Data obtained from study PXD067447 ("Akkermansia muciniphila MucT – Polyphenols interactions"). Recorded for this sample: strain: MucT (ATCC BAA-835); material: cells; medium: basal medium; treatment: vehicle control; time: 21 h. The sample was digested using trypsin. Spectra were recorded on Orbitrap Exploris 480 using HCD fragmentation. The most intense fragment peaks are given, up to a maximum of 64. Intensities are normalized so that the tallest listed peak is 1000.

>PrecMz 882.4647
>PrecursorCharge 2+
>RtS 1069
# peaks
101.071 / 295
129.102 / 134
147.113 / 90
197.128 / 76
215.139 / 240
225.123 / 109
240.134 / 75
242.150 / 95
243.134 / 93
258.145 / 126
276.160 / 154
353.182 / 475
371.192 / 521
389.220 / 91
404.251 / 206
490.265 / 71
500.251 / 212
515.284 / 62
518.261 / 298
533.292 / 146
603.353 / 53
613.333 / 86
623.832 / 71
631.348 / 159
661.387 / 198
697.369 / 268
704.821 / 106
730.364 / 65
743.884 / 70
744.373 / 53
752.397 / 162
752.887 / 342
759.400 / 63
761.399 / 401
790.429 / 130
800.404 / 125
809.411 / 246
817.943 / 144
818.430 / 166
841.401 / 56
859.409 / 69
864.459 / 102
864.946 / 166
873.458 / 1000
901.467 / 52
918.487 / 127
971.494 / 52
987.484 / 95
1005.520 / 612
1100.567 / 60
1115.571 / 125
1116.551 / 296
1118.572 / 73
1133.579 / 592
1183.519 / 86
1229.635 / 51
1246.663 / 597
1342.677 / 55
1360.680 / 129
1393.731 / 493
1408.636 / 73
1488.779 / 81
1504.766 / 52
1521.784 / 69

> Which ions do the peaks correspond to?
147.113 y1 +K, 404.251 y3 +KE, 533.292 y4 +E, 661.387 y5 +K, 790.429 y6 +E, 918.487 y7 +Q, 1005.520 y8 +S, 1133.579 y9 +Q, 1246.663 y10 +L, 623.832 y10(2+), 1393.731 y11 +F, 697.369 y11(2+), 1521.784 y12 +Q, 761.399 y12(2+), 817.943 y13(2+) +L, 243.134 b2 +EL, 371.192 b3 +Q, 518.261 b4 +F, 631.348 b5 +L, 759.400 b6 +Q, 1360.680 b11, 1488.779 b12 +K, 809.411 b13(2+) +E, 129.102 y1-H2O, 258.145 y2-H2O, 515.284 y4-H2O, 901.467 y7-NH3, 1115.571 y9-H2O, 1116.551 y9-NH3, 1229.635 y10-NH3, 1504.766 y12-NH3, 752.397 y12-H2O(2+), 752.887 y12-NH3(2+), 225.123 b2-H2O, 353.182 b3-H2O, 500.251 b4-H2O, 613.333 b5-H2O, 800.404 b13-H2O(2+), 215.139 a2, 490.265 a4, 603.353 a5, 873.458 precursor-H2O(2+), 242.150 int LQ, 389.220 int LQF, 101.071 immonium Q

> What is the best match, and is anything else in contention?
1. ELQFLQSQEKEKEK (confidence 99%)